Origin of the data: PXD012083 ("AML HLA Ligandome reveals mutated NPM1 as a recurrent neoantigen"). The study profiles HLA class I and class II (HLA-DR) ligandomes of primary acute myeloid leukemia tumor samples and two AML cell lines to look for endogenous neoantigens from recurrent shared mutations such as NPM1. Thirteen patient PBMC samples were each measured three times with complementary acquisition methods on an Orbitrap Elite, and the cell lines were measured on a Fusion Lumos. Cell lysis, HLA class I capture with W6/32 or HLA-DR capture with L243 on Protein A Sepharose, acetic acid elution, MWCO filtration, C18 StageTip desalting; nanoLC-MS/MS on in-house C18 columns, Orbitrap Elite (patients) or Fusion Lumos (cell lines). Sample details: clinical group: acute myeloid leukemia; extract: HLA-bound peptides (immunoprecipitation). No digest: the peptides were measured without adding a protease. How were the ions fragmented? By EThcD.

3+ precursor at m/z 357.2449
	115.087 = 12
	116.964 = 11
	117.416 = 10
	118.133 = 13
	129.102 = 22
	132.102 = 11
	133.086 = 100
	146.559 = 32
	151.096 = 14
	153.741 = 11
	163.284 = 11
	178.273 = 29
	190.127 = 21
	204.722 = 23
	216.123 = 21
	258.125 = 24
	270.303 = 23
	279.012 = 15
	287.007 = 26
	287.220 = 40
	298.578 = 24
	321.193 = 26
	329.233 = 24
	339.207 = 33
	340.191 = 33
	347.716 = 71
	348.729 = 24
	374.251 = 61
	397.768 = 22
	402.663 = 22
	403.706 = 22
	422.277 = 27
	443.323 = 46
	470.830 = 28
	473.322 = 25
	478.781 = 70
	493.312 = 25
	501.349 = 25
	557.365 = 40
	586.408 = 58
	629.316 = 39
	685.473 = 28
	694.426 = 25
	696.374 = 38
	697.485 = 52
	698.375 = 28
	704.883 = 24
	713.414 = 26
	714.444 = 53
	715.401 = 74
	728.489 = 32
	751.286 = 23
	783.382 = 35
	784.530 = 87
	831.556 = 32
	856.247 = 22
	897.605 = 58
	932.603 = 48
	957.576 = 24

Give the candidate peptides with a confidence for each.
RLSVIVVRK, 0.99

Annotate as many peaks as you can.
y1-18 129.102
c2 287.220
a3 329.233
c3 374.251
c8(2+) 470.830
c4 473.322
y4 501.349
c5 586.408
c6 685.473
z6 697.485
c7 784.530
z8 897.605

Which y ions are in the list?
y4.

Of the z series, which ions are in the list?
z6 and z8.